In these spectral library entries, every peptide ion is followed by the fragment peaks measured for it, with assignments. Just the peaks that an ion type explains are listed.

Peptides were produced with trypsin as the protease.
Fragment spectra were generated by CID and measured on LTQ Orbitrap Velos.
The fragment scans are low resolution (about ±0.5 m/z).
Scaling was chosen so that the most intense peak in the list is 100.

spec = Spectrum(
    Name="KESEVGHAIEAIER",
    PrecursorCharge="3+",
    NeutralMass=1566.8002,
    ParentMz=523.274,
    peak_list=[(384.4, 37, "b7²⁺"), (417.4, 6, "y3"), (419.9, 42, "b8²⁺"), (470.0, 9, "y8²⁺"), (476.5, 23, "b9²⁺"), (488.4, 22, "y4"), (489.4, 7, "y4 13C"), (498.5, 10, "y9²⁺"), (540.9, 11, "b10²⁺"), (548.1, 15, "y10²⁺"), (576.6, 8, "b11²⁺"), (617.4, 46, "y5"), (618.4, 14, "y5 13C"), (656.1, 66, "y12²⁺"), (697.7, 7, "b13²⁺"), (711.7, 32, "y13-H2O²⁺"), (720.7, 100, "y13²⁺"), (730.5, 40, "y6"), (731.5, 14, "y6 13C"), (767.4, 7, "b7"), (801.6, 31, "y7"), (802.6, 10, "y7 13C")]
)
Match confidence: very high